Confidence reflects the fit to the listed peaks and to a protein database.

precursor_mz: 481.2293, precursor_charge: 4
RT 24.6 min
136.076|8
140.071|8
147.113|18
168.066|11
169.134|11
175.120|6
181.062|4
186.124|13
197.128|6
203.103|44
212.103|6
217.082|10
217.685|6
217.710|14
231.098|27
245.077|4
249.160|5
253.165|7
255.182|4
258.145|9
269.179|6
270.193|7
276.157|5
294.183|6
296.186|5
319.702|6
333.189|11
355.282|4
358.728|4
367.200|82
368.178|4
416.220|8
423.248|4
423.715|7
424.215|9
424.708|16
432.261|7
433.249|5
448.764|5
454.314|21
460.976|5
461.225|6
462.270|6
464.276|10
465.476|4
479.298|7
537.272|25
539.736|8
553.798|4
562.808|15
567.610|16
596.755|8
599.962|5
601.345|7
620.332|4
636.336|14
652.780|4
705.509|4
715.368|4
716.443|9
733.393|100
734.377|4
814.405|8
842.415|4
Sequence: LRIAM(+15.99)ENDDGRTEEEK 99%
Mods: oxidation on M5 | Calculated monoisotopic mass: 1920.8847 Da | Matched intensity: 21% | Backbone bonds with an ion: 9 of 15 | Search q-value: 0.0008 | Protein match: Ataxin-2-like protein (Atxn2l, Q7TQH0) | Position in protein: 309-324 | Species: Mus musculus | Measured neutral mass: 1920.888 Da | Order not fixed by the main ion series: L1-R2, I3-A4, G10-E13
Peak assignments: 203.103 (y3++), 454.314 (b4), 147.113 (y1), 424.708 (y7++), 258.145 (y2-H2O), 539.736 (y9++), 596.755 (y10++), 270.193 (b2), 253.165 (b2-NH3), 601.345 (b5), 276.157 (y2), 355.282 (a3)

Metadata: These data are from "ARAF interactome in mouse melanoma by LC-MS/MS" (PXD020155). Biological source: Mus musculus. Experimental condition: strain: NRAS-mutated mouse melanoma cells; material: cultured melanoma cells; medium: HAM F-12 with 10% fetal bovine serum; extract: anti-ARAF immunoprecipitation, on-bead tryptic digest. For digestion, trypsin was used. The measurements used Q Exactive HF-X as the mass spectrometer and HCD for fragmentation.